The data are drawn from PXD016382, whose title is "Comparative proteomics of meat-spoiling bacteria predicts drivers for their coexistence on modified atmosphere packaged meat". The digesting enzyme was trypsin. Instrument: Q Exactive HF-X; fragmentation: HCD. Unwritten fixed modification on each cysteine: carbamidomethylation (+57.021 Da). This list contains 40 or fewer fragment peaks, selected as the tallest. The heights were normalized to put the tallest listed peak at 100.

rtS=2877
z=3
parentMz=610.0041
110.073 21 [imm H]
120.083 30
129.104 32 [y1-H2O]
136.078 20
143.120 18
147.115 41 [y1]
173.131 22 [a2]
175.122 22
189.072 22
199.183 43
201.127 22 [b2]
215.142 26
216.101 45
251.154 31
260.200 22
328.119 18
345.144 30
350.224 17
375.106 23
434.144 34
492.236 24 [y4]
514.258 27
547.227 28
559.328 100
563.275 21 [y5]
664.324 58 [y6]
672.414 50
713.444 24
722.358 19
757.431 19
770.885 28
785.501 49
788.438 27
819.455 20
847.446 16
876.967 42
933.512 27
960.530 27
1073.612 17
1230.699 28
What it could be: {"VTLIHLTESGITASEEK": "90%"}
Mods: none
Chemical formula: C79H134N20O29
Precursor error: +15.3 ppm
Intensity explained: 20%
Bond coverage: 5 of 16
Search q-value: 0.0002
Neutral mass: 1826.990 Da